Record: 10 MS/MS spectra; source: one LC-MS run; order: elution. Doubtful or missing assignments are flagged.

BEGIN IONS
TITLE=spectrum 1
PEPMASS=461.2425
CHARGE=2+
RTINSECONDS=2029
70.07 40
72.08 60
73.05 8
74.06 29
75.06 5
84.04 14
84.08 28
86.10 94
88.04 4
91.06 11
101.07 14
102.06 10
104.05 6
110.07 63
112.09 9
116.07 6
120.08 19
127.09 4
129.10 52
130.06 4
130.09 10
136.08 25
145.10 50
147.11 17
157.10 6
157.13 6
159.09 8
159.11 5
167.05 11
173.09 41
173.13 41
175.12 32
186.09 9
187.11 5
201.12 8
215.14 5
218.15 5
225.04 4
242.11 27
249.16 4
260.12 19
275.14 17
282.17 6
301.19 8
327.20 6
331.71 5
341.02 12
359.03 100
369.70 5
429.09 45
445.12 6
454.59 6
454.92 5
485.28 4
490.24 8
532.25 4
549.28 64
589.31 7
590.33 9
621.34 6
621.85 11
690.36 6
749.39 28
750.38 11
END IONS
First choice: TASLPGYGR, probability 98%
Molecular formula: C40H64N12O13 | Share of listed intensity explained: 40% | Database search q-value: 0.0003 | Precursor neutral mass: 920.470 Da
Fragment ions: P immonium 70.07 | a_1 74.06 | L/I immonium 86.10 | R-NH3 immonium 112.09 | Y immonium 136.08 | a_2 145.10 | b_2 173.09 | y_1 175.12 | b_3-H2O 242.11 | b_3 260.12 | y_5++ 275.14 | y_5-NH3 532.25 | y_5 549.28 | y_7 749.39

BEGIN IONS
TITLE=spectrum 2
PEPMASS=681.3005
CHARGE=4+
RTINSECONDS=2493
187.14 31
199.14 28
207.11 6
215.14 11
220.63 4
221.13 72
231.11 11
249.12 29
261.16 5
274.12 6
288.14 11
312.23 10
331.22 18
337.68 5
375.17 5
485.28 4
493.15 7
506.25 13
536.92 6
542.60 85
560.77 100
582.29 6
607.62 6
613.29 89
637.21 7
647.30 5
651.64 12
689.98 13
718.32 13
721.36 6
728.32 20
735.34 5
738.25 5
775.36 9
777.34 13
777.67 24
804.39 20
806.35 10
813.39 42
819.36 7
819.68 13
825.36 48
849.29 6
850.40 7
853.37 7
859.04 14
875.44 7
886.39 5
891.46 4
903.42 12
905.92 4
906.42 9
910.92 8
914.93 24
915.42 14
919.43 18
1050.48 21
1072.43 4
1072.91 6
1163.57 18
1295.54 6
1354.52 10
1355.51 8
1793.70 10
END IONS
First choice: FTGSFDDDPDPHRDPYGEEVDRR, probability 99%
Molecular formula: C116H164N34O43 | Share of listed intensity explained: 66% | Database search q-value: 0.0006 | Precursor neutral mass: 2721.173 Da
Fragment ions: a_2 221.13 | b_2-H2O 231.11 | b_2 249.12 | b_3-H2O 288.14 | y_2 331.22 | y_5++ 337.68 | b_4-H2O 375.17 | internal FDDD 493.15 | internal DPHR 506.25 | y_13+++ 542.60 | y_9++ 560.77 | y_15+++ 613.29 | y_16+++ 651.64 | y_17+++ 689.98 | internal PDPHRD 718.32 | y_18+++ 728.32 | y_19+++ 777.34 | y_19+++ isotope 777.67 | y_13-H2O++ 804.39 | y_20+++ 806.35 | y_13++ 813.39 | y_21+++ 825.36 | y_22+++ 859.04 | y_15-NH3++ 910.92 | y_15++ 919.43

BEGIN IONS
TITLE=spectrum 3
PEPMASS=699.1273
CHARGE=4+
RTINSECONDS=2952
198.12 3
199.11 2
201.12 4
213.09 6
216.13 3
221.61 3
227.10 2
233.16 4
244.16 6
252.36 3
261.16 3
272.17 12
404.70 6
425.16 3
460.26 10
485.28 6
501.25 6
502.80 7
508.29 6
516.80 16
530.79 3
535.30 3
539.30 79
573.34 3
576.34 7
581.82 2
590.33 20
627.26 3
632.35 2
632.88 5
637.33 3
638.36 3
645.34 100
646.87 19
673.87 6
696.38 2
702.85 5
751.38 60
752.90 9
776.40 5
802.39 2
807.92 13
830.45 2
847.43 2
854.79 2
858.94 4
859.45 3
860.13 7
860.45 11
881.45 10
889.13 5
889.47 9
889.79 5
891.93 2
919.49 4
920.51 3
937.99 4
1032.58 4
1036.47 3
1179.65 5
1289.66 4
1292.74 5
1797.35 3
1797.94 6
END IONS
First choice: KSPRPAGPQLFLPDPDPQRGGPGPGVR, probability 90%
Molecular formula: C124H197N39O35 | Share of listed intensity explained: 78% | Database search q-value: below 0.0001 | Precursor neutral mass: 2792.480 Da
Fragment ions: b_2-H2O 198.12 | b_2-NH3 199.11 | internal PD 213.09 | b_2 216.13 | internal LF-CO 233.16 | internal LF 261.16 | internal PDPD 425.16 | b_9++ 460.26 | y_5 485.28 | y_15+++ 501.25 | b_10-NH3++ 508.29 | b_10++ 516.80 | y_11-NH3++ 530.79 | y_11++ 539.30 | b_11-NH3++ 581.82 | b_11++ 590.33 | b_12-NH3++ 638.36 | y_13++ 645.34 | b_12++ 646.87 | y_8 696.38 | y_14++ 702.85 | y_15++ 751.38 | b_14++ 752.90 | y_16++ 807.92 | b_16++ 858.94 | y_25+++ 860.13 | y_17++ 881.45 | y_26+++ 889.13 | y_26+++ isotope 889.47 | b_9 919.49 | y_18++ 937.99 | b_10 1032.58 | b_11 1179.65 | y_13 1289.66 | b_12 1292.74

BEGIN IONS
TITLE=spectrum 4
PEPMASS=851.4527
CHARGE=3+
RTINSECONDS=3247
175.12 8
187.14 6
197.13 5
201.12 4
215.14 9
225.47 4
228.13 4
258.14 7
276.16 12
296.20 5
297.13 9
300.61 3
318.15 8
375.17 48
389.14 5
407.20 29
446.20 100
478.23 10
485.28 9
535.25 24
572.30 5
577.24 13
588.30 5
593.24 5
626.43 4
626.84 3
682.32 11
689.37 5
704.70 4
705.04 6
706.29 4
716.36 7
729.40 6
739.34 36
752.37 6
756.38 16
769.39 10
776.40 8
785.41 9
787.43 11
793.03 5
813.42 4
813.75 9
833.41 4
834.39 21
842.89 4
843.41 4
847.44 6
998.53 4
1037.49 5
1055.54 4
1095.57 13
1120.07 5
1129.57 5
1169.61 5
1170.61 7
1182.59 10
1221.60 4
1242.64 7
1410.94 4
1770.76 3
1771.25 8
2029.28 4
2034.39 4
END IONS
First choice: ITVEDSDKQLLKSPELPSPQAEK, probability 99%
Molecular formula: C111H186N28O40 | Share of listed intensity explained: 20% | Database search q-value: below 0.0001 | Precursor neutral mass: 2551.336 Da
Fragment ions: a_2 187.14 | b_2-H2O 197.13 | b_2 215.14 | y_2-H2O 258.14 | y_2 276.16 | b_3-H2O 296.20 | y_5 572.30 | b_13++ 729.40 | y_7 756.38 | y_9 998.53 | y_19++ 1055.54 | y_10 1095.57 | y_20++ 1120.07 | b_10 1129.57 | y_21++ 1169.61 | y_11 1182.59 | b_11 1242.64

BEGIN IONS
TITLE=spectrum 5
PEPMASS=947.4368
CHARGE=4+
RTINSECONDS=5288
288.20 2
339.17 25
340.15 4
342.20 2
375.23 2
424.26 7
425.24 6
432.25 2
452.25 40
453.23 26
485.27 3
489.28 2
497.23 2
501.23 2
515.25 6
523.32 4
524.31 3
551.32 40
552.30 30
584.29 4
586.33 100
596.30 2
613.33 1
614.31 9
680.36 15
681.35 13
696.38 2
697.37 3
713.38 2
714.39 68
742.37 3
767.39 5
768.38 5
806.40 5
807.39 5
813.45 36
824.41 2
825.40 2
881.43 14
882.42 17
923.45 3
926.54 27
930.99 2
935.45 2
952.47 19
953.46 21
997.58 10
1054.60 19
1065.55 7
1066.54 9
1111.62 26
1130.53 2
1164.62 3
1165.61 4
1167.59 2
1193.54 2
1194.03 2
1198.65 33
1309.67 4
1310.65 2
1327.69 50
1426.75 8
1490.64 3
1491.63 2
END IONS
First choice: RTPSDDEEDNLFAPPKLTDEDFSPFGSGGGLFSGGK, probability 60%
Precursor neutral mass: 3785.718 Da
Fragment ions: y_11-H2O++ 453.23 | y_13++ 584.29 | y_11 923.45 | y_13 1167.59 | b_21++ 1193.54 | b_13 1490.64

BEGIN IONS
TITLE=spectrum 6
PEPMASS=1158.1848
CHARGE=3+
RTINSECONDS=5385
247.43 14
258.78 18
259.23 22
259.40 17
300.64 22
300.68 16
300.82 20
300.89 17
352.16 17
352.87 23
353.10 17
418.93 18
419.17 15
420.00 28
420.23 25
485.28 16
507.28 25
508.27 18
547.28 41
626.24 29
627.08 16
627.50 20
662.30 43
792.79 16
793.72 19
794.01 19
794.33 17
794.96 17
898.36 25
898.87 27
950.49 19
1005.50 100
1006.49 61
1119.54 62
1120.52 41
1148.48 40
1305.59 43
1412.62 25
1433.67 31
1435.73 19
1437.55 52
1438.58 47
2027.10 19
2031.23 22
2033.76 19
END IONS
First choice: ETEARDEM(ox)GLSSDPNFMLQWNPFVDGANTGK, probability 90%
Molecular formula: C148H222N40O53S2 | Share of listed intensity explained: 26% | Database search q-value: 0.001 | Precursor neutral mass: 3471.533 Da
Fragment ions: y_6 547.28 | y_7 662.30 | y_10 1005.50 | y_11 1119.54 | b_10 1148.48 | y_13 1433.67

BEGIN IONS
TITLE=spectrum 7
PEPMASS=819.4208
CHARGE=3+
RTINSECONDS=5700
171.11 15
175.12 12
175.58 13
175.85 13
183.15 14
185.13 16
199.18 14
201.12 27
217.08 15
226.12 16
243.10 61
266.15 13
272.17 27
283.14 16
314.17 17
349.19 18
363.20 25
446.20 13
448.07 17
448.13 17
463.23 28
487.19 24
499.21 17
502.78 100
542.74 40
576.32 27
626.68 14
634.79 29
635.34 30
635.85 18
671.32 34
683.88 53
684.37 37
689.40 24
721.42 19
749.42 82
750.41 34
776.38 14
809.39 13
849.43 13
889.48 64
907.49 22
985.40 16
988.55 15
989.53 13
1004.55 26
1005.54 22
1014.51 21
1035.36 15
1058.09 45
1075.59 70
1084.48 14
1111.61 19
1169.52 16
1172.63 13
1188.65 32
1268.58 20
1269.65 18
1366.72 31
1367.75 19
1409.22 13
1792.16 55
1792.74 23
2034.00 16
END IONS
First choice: LAPANGM(ox)PTGENVISVAELINAMK, probability 90%
Molecular formula: C105H178N28O35S2 | Share of listed intensity explained: 29% | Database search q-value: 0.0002 | Precursor neutral mass: 2455.241 Da
Fragment ions: b_2 185.13 | internal PAN 283.14 | internal AEL 314.17 | y_3 349.19 | y_4-NH3 446.20 | y_4 463.23 | internal PANGM(ox) 487.19 | internal PTGEN 499.21 | y_5 576.32 | y_12-NH3++ 635.85 | b_7 671.32 | y_6 689.40 | y_8 889.48 | y_9 988.55 | y_10 1075.59 | b_12 1169.52 | y_11 1188.65 | b_13 1268.58

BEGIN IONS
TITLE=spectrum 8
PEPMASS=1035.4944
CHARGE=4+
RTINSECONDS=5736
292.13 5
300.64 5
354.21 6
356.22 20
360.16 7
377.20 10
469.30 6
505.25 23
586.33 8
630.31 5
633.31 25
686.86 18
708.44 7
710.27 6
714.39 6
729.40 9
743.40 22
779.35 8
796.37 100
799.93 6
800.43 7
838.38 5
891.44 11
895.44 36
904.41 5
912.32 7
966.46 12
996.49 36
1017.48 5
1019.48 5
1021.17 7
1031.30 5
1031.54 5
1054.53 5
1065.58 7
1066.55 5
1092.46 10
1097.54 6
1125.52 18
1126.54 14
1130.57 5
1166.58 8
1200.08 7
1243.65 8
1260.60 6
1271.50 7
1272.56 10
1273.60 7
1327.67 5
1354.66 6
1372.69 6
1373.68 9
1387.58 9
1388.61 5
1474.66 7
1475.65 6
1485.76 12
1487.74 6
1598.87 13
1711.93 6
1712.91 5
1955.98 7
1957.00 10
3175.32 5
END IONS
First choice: IELLGSYDPQKQLIIEDPYYGNDSDFETVYQQCVR, probability 90%
Molecular formula: C185H276N44O62S | Share of listed intensity explained: 60% | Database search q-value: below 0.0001 | Precursor neutral mass: 4137.948 Da
Fragment ions: internal YQ 292.13 | internal PQK 354.21 | b_3 356.22 | y_3 377.20 | b_4 469.30 | y_4 505.25 | y_5 633.31 | b_12++ 686.86 | internal PQKQLI 708.44 | internal PYYGND 710.27 | b_13++ 743.40 | y_6-NH3 779.35 | y_6 796.37 | b_8 891.44 | y_7 895.44 | y_8 996.49 | y_18++ 1092.46 | y_9 1125.52 | b_12 1372.69 | b_12 isotope 1373.68 | y_12 1474.66 | b_14 1598.87 | b_15 1711.93

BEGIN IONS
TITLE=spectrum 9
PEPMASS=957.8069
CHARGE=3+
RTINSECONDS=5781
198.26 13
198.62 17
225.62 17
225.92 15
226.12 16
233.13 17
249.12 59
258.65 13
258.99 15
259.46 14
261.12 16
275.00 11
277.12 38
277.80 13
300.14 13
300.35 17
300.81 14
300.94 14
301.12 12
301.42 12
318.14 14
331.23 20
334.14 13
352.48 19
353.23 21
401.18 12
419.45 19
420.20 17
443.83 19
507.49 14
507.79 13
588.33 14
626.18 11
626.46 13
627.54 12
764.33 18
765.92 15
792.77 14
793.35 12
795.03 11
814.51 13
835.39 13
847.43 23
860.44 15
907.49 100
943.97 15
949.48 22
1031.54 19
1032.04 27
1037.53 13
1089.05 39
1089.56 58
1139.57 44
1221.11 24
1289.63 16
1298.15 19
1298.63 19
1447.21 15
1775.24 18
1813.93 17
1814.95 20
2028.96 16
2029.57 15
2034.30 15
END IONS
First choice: FEGPYTDFTPWTTEEQKLLEQALK, probability 90%
Molecular formula: C133H195N29O42 | Share of listed intensity explained: 37% | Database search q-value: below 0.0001 | Precursor neutral mass: 2870.399 Da
Fragment ions: a_2 249.12 | b_2 277.12 | y_3 331.23 | b_3 334.14 | y_5 588.33 | y_13++ 765.92 | y_7 814.51 | y_15++ 907.49 | y_17++ 1031.54 | y_17++ isotope 1032.04 | y_18++ 1089.05 | y_19++ 1139.57 | y_20++ 1221.11 | y_22-NH3++ 1289.63 | y_22++ 1298.15

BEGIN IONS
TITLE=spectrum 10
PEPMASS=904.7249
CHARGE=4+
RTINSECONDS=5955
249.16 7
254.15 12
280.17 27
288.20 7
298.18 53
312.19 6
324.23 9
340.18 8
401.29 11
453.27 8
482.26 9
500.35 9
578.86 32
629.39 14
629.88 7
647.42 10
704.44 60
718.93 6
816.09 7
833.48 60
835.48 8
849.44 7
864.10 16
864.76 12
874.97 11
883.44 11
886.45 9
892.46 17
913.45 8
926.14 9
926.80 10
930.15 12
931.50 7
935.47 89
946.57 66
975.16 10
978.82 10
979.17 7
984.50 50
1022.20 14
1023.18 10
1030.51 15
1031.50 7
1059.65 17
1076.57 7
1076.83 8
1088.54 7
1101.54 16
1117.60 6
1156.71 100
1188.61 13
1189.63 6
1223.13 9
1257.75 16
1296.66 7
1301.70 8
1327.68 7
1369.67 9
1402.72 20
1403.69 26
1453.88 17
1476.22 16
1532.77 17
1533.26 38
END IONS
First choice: YLQGVPEGVRDLPPGVALPLESNLAFMNGVSFTK, probability 60%
Precursor neutral mass: 3614.870 Da
Fragment ions: a_2 249.16 | y_4 482.26 | b_17++ 874.97 | y_8 883.44 | b_18++ 931.50 | y_9 1030.51 | y_10 1101.54 | b_12 1327.68

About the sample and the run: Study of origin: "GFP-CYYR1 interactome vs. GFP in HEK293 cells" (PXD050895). Derived from Homo sapiens. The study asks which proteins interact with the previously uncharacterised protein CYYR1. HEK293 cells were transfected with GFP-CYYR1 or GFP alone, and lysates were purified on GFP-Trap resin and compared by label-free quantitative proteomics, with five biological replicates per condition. Sample conditions: strain: HEK293; material: cell lysate; extract: GFP-Trap affinity pull-down. The digestion used trypsin. Acquired on Q Exactive HF-X with HCD.